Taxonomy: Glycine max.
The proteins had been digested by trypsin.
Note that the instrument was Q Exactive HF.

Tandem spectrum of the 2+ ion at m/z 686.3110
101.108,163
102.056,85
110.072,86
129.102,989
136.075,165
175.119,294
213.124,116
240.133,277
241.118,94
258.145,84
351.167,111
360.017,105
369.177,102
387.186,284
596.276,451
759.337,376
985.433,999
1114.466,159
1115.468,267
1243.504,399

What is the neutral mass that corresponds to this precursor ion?
The calculation (m/z − 1.00728) × 2 returns 1370.607 Da.

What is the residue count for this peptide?
Its length is 12 residues.

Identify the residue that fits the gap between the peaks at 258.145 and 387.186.
The spacing comes out at 129.041. That corresponds to glutamate (E), residue mass 129.043.

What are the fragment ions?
[(985.433, "y9"), (596.276, "y6"), (1243.504, "y11"), (759.337, "y7"), (175.119, "y1"), (387.186, "b3"), (240.133, "b2-H2O"), (136.075, "immonium Y"), (101.108, "a1"), (1114.466, "y10"), (369.177, "b3-H2O"), (241.118, "b2-NH3"), (102.056, "immonium E"), (258.145, "b2")]

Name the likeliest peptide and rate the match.
#1 KEEPEYGSGYGR: 99%

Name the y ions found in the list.
y1, y6, y7, y9, y10 and y11.